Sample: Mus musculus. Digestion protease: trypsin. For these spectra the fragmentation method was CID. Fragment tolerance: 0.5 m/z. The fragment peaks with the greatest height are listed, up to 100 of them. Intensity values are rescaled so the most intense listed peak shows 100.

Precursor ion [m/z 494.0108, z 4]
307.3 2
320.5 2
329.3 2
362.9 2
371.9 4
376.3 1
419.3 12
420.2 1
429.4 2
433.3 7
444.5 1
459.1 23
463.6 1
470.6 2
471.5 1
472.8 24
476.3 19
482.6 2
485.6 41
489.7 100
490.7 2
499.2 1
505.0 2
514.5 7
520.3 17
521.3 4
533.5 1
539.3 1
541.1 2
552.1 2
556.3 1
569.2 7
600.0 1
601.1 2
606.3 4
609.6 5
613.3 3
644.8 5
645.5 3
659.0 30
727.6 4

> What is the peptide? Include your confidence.
[+229.1629]-QC[+57.0215]C[+57.0215]GTRPQVHSGK[+229.1629] [near certain]

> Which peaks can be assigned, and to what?
329.3: y4 2+
433.3: y2
485.6: b10 3+
489.7: precursor-H2O 4+
520.3: y3
521.3: y3 isotope
659.0: b9 2+
727.6: b10 2+

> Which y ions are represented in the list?
y2, y3 and y4.

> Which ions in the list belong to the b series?
b9 and b10.

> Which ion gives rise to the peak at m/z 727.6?
The peak at m/z 727.6 is the ion b10 2+, which here means the first 10 residues (QCCGTRPQVH), charge 2+.

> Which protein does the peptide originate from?
Proton-coupled zinc antiporter SLC30A1 (Slc30a1, Q60738), residues 440 to 452.